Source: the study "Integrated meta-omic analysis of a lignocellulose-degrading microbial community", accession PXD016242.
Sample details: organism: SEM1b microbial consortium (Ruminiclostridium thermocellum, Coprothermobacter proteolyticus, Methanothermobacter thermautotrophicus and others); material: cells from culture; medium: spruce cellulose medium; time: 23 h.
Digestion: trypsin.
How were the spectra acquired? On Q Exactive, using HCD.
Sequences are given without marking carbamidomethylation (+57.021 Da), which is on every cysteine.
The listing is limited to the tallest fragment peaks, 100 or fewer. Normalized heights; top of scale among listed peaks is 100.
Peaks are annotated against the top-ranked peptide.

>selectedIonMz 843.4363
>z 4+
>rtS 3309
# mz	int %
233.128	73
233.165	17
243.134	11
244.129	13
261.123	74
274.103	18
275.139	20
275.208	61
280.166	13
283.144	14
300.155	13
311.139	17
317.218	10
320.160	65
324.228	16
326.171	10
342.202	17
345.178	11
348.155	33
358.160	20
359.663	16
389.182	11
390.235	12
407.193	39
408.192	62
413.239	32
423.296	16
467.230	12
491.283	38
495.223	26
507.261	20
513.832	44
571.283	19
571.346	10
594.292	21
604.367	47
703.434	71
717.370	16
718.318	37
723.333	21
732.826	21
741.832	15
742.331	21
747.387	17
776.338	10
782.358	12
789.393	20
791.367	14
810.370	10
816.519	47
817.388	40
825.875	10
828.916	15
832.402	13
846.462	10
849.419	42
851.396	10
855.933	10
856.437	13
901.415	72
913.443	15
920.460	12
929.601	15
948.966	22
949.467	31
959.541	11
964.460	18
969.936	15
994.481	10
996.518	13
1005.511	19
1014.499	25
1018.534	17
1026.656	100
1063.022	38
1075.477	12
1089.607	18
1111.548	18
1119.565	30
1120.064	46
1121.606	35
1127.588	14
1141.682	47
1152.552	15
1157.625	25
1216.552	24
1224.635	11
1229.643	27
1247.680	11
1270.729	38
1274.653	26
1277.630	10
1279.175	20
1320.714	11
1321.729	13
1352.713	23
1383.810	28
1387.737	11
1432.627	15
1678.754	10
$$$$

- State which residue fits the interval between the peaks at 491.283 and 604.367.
  Gap 113.084: leucine or isoleucine (L/I), residue mass 113.084.

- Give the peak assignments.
  275.208: y2; 390.235: y3; 491.283: y4; 604.367: y5; 703.434: y6; 816.519: y7; 929.601: y8; 1026.656: y9; 513.832: y9++; 1141.682: y10; 571.346: y10++; 1270.729: y11; 1383.810: y12; 1121.606: y19++; 1229.643: y21++; 1279.175: y22++; 1352.713: y23++; 320.160: b3; 407.193: b4; 913.443: b8; 1014.499: b9; 1089.607: y19-CH4SO++; 1320.714: y23-CH4SO++; 389.182: b4-H2O; 324.228: int PLI; 326.171: int DPL; 342.202: int VLE; 345.178: int TDK; 348.155: int SPY; 358.160: int LED; 408.192: int PYF; 423.296: int PLIV; 495.223: int SPYF; 507.261: int PYFV; 723.333: int PYFVTD

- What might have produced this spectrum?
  {"GYVSPYFVTDPERM[Oxidation]ETVLEDPLIVITDKK": 0.99}

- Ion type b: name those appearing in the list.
  b3, b4, b8 and b9.

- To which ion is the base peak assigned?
  Ion y9 is the peak at m/z 1026.656: the last 9 residues (PLIVITDKK), charge 1+.

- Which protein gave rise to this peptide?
  Chaperonin GroEL (groEL, B5Y894, Coprothermobacter proteolyticus), residues 197 to 225.

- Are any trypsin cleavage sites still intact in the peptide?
  Number missed: 2, directly after R13 and K28.